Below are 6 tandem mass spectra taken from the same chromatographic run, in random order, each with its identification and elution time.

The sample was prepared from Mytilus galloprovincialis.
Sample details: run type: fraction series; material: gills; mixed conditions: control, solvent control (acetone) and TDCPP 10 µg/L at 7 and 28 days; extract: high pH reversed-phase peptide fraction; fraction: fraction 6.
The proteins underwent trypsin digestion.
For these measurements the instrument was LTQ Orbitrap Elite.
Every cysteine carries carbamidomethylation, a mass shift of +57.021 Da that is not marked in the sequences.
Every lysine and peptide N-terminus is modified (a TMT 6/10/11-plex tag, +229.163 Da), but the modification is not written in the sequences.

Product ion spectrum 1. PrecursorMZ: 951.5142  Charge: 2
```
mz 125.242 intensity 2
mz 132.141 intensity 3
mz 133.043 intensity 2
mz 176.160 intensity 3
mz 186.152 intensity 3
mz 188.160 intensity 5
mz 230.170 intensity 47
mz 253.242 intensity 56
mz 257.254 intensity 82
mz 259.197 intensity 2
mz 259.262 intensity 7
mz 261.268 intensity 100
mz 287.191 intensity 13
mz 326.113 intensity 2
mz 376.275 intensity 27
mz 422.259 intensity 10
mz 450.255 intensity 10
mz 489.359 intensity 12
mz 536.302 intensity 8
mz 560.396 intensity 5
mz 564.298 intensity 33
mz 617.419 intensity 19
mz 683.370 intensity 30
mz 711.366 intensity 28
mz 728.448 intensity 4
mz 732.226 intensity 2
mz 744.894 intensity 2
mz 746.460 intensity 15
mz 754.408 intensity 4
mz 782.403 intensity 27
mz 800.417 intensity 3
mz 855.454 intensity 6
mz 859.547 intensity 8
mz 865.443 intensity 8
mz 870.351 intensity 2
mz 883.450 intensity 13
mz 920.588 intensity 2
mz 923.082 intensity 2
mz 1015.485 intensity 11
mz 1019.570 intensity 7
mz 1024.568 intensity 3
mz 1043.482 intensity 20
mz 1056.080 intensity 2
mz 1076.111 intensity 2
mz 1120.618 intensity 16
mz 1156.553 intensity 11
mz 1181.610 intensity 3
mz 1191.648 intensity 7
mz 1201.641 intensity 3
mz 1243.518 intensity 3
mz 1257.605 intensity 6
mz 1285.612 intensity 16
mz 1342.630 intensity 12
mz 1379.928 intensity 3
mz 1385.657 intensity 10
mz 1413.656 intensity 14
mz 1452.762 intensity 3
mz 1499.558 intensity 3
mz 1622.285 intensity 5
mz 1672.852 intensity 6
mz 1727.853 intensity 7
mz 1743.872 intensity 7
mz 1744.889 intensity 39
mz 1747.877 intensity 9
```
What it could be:
#1 GYNFATCLEGALK (confident)
Labelled peaks:
* 133.043 = immonium C(cam)
* 230.170 = intact tag
* 259.197 = a1+
* 287.191 = b1+
* 376.275 = y1+
* 422.259 = a2+
* 450.255 = b2+
* 489.359 = y2+
* 536.302 = a3+
* 560.396 = y3+
* 564.298 = b3+
* 617.419 = y4+
* 683.370 = a4+
* 711.366 = b4+
* 728.448 = y5-H2O+
* 746.460 = y5+
* 754.408 = a5+
* 782.403 = b5+
* 855.454 = a6+
* 859.547 = y6+
* 865.443 = b6-H2O+
* 883.450 = b6+
* 1015.485 = a7+
* 1019.570 = y7+
* 1043.482 = b7+
* 1120.618 = y8+
* 1257.605 = a9+
* 1285.612 = b9+
* 1342.630 = b10+
* 1413.656 = b11+
* 1452.762 = y11+
Retention time: 167.3 min

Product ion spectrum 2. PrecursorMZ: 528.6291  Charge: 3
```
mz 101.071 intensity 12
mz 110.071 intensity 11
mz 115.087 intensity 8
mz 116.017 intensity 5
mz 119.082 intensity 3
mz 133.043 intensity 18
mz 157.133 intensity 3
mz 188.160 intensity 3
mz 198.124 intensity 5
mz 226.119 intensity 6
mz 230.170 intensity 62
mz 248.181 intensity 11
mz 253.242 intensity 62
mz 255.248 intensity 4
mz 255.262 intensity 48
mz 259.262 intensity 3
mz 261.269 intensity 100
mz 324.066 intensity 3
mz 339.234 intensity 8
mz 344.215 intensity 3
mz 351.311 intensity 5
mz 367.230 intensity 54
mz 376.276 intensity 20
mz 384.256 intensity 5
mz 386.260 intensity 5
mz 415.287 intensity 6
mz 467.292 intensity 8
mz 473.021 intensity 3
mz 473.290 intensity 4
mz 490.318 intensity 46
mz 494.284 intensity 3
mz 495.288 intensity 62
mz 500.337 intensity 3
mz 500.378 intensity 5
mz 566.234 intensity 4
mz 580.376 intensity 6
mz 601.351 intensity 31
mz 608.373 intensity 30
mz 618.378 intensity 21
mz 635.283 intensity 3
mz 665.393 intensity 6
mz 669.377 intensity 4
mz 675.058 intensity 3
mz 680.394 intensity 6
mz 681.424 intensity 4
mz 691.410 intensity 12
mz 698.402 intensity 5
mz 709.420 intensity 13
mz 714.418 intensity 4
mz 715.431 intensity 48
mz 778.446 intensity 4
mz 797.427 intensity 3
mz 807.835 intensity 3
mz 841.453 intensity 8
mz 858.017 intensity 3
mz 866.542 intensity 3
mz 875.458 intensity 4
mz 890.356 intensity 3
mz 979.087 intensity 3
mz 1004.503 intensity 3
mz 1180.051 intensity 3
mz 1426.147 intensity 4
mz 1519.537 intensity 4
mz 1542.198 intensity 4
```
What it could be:
#1 HQLTCPQNK (confident)
Labelled peaks:
* 101.071 = immonium Q
* 110.071 = immonium H
* 133.043 = immonium C(cam)
* 198.124 = int(PQ-CO)
* 226.119 = int(PQ)
* 230.170 = intact tag
* 339.234 = a1+
* 367.230 = b1+
* 376.276 = y1+
* 467.292 = a2+
* 473.290 = y2-NH3+
* 490.318 = y2+
* 495.288 = b2+
* 580.376 = a3+
* 601.351 = y3-NH3+
* 608.373 = b3+
* 618.378 = y3+
* 681.424 = a4+
* 691.410 = b4-H2O+
* 698.402 = y4-NH3+
* 709.420 = b4+
* 715.431 = y4+
* 875.458 = y5+
Retention time: 39.7 min

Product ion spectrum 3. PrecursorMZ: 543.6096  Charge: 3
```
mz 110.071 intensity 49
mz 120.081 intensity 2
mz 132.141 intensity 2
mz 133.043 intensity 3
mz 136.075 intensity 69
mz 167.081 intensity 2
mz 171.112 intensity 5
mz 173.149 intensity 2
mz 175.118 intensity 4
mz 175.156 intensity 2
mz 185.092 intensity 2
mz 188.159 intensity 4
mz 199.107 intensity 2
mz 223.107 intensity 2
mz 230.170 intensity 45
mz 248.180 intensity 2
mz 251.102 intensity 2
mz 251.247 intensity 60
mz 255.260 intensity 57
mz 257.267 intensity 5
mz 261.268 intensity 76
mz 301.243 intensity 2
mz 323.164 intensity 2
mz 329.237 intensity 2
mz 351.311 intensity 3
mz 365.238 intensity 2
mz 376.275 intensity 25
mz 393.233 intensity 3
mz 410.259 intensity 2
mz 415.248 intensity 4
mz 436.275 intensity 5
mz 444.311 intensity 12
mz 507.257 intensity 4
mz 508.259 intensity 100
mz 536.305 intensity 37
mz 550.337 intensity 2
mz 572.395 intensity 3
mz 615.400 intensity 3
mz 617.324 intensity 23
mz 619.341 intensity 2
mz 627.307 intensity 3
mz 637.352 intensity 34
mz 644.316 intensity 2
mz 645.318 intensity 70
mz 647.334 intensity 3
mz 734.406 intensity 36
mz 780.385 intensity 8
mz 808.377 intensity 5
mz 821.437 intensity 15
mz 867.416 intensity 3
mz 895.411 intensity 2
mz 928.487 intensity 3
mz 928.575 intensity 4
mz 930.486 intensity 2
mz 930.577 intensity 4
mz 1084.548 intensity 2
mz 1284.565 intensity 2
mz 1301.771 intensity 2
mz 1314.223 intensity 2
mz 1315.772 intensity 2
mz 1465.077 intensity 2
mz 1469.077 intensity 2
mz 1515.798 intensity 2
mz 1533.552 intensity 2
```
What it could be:
#1 YDHYSPTCK (confident)
Labelled peaks:
* 110.071 = immonium H
* 133.043 = immonium C(cam)
* 136.075 = immonium Y
* 167.081 = int(SP-H2O)
* 171.112 = int(PT-CO)
* 185.092 = int(SP)
* 199.107 = int(PT)
* 223.107 = int(YS-CO)
* 230.170 = intact tag
* 251.102 = int(YS)
* 323.164 = b3++
* 365.238 = a1+
* 376.275 = y1+
* 393.233 = b1+
* 508.259 = b2+
* 536.305 = y2+
* 617.324 = a3+
* 619.341 = y3-H2O+
* 627.307 = b3-H2O+
* 637.352 = y3+
* 645.318 = b3+
* 734.406 = y4+
* 780.385 = a4+
* 808.377 = b4+
* 821.437 = y5+
* 867.416 = a5+
* 895.411 = b5+
Retention time: 64.7 min

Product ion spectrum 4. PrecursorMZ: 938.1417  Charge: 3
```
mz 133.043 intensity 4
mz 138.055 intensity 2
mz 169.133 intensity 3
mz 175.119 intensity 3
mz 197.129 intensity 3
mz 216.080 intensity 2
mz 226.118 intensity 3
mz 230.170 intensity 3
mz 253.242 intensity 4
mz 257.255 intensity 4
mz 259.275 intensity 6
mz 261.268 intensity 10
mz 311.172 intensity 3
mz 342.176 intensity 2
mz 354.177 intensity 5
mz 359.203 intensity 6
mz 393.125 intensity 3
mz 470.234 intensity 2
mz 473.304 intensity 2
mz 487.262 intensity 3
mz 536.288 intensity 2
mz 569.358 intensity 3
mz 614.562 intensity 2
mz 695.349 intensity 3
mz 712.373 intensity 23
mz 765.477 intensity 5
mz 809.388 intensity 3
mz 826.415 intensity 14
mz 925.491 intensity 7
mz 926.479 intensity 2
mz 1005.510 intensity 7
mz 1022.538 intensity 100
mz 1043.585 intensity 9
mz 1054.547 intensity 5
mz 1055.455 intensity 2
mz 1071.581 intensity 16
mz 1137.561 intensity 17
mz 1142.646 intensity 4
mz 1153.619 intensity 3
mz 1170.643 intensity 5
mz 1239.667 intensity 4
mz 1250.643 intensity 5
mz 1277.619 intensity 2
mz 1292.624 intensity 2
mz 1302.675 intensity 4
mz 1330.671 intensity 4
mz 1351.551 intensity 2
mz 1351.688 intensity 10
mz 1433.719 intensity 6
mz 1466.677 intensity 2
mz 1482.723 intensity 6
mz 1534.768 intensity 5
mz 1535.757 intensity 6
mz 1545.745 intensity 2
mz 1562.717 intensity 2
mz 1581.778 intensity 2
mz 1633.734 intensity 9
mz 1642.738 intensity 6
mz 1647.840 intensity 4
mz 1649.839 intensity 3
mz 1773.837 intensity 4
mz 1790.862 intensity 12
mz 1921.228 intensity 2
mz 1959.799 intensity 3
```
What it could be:
#1 SRLPVCEVCMTIDPVNPQQPSR (confident)
Labelled peaks:
* 133.043 = immonium C(cam)
* 169.133 = int(PV-CO)
* 175.119 = y1+
* 197.129 = int(PV)
* 226.118 = int(PQ)
* 230.170 = intact tag
* 311.172 = int(PVN)
* 342.176 = y3-NH3+
* 354.177 = int(PQQ)
* 359.203 = y3+
* 393.125 = int(CMT)
* 470.234 = y4-NH3+
* 473.304 = b2+
* 487.262 = y4+
* 536.288 = b7++
* 569.358 = b3-NH3+
* 695.349 = y6-NH3+
* 712.373 = y6+
* 765.477 = b5-NH3+
* 809.388 = y7-NH3+
* 826.415 = y7+
* 925.491 = y8+
* 1005.510 = y9-NH3+
* 1022.538 = y9+
* 1043.585 = a7+
* 1054.547 = b7-NH3+
* 1071.581 = b7+
* 1137.561 = y10+
* 1142.646 = a8+
* 1153.619 = b8-NH3+
* 1170.643 = b8+
* 1250.643 = y11+
* 1302.675 = a9+
* 1330.671 = b9+
* 1351.688 = y12+
* 1482.723 = y13+
* 1545.745 = b11-NH3+
* 1642.738 = y14+
* 1773.837 = b13-NH3+
* 1790.862 = b13+
Retention time: 131.8 min

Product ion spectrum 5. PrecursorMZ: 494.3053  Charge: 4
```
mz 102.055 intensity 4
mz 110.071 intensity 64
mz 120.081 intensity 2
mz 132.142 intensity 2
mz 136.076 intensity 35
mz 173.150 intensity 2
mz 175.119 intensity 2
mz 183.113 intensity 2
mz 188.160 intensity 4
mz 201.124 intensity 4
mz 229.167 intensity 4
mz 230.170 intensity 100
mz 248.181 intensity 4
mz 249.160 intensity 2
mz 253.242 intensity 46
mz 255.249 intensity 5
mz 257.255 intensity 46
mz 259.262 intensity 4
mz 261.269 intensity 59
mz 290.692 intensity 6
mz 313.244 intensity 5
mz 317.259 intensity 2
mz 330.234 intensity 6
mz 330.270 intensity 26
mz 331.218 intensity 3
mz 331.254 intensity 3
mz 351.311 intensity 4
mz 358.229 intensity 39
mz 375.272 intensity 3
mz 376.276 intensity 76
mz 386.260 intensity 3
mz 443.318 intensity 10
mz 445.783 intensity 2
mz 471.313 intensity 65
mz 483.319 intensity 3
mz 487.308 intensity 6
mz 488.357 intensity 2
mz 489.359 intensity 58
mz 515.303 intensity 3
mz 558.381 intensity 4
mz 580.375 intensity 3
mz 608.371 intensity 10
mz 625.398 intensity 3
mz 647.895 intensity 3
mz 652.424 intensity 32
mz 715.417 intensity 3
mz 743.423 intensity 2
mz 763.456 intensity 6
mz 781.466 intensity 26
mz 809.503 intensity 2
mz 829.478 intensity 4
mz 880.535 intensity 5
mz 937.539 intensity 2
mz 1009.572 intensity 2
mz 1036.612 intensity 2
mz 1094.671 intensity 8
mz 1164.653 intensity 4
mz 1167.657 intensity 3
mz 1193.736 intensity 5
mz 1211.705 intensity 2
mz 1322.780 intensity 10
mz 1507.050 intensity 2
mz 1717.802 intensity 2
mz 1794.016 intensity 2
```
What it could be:
#1 QLHKEVEYLK (confident)
Labelled peaks:
* 102.055 = immonium E
* 110.071 = immonium H
* 136.076 = immonium Y
* 230.170 = intact tag
* 330.234 = a1+
* 358.229 = b1+
* 376.276 = y1+
* 443.318 = a2+
* 471.313 = b2+
* 483.319 = b4++
* 487.308 = int(KE)
* 489.359 = y2+
* 580.375 = a3+
* 608.371 = b3+
* 652.424 = y3+
* 715.417 = int(KEVE)
* 743.423 = b8++
* 763.456 = y4-H2O+
* 781.466 = y4+
* 880.535 = y5+
* 1009.572 = y6+
* 1094.671 = b5+
* 1193.736 = b6+
* 1322.780 = b7+
Retention time: 85.5 min

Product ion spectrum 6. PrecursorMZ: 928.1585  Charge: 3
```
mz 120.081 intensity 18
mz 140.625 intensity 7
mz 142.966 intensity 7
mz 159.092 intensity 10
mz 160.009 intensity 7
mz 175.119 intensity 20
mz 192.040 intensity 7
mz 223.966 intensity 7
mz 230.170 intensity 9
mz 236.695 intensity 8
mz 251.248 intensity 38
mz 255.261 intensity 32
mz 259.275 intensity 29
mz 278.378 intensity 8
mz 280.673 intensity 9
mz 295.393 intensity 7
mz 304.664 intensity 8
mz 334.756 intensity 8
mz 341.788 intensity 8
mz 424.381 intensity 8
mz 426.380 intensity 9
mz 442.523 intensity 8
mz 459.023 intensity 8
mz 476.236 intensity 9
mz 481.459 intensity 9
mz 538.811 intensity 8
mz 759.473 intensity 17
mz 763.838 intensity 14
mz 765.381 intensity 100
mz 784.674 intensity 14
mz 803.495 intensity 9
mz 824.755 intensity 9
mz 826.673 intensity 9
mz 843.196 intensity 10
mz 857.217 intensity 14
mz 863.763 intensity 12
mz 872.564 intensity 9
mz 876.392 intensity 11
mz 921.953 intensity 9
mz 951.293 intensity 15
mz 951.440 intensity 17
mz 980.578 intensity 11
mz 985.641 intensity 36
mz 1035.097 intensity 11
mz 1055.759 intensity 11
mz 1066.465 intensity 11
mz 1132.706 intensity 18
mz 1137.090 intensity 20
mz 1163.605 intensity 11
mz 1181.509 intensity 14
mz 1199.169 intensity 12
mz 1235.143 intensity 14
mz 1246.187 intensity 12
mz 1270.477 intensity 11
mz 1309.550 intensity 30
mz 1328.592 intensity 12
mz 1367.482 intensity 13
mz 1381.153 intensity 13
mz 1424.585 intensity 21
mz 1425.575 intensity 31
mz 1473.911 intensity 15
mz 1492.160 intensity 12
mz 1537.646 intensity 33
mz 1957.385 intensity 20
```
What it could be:
#1 KGDLLFLLDENDADWWFAR (confident)
Labelled peaks:
* 120.081 = immonium F
* 159.092 = immonium W
* 175.119 = y1+
* 230.170 = intact tag
* 476.236 = y7++
* 759.473 = b3+
* 765.381 = y5+
* 872.564 = b4+
* 951.440 = y7+
* 985.641 = b5+
* 1066.465 = y8+
* 1132.706 = b6+
* 1309.550 = y10+
* 1424.585 = y11+
* 1473.911 = b9+
* 1537.646 = y12+
Retention time: 231.5 min